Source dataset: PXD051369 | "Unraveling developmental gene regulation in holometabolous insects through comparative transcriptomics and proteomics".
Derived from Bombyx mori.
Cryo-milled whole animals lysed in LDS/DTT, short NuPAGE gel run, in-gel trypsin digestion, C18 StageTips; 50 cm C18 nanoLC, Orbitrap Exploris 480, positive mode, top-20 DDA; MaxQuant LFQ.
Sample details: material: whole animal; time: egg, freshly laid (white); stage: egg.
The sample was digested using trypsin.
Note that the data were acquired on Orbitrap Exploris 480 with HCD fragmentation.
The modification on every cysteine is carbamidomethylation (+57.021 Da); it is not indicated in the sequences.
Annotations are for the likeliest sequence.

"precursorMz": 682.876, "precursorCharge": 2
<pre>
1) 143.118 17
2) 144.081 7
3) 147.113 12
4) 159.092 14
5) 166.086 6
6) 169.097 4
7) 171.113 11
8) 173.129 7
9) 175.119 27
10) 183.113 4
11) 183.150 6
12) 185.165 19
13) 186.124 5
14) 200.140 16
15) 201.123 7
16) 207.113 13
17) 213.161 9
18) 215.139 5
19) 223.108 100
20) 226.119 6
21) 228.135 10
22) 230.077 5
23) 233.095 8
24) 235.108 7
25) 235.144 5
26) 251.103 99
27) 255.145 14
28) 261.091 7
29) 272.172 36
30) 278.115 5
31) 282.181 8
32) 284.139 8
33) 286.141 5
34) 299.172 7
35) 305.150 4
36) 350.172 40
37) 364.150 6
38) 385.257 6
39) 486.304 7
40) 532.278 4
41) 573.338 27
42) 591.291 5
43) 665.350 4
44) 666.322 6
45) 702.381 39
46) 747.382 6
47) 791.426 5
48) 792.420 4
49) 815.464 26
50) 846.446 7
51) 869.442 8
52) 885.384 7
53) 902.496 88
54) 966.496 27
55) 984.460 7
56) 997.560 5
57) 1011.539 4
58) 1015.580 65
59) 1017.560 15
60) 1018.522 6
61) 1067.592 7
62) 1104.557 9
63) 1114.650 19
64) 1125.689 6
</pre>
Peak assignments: 173.129 [int LS-CO], 175.119 [y(1)], 183.113 [int LS-H2O], 185.165 [int VL-CO], 201.123 [int LS], 213.161 [int VL], 215.139 [int TL], 223.108 [a(2)], 233.095 [b(2)-H2O], 251.103 [b(2)], 255.145 [y(2)-NH3], 272.172 [y(2)], 350.172 [b(3)], 385.257 [y(3)], 486.304 [y(4)], 532.278 [b(5)-H2O], 573.338 [y(5)], 702.381 [y(6)], 792.420 [b(7)], 815.464 [y(7)], 902.496 [y(8)], 1015.580 [y(9)], 1114.650 [y(10)]
Candidate sequences: {"SYVLSLESTLPR": "99%"}
Mods: none | Elemental formula: C61H101N15O20 | Matched intensity: 67% | Backbone bonds with an ion: 10 of 11 | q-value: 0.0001 | Measured neutral mass: 1363.737 Da | Order not shown by the fragments: S1-Y2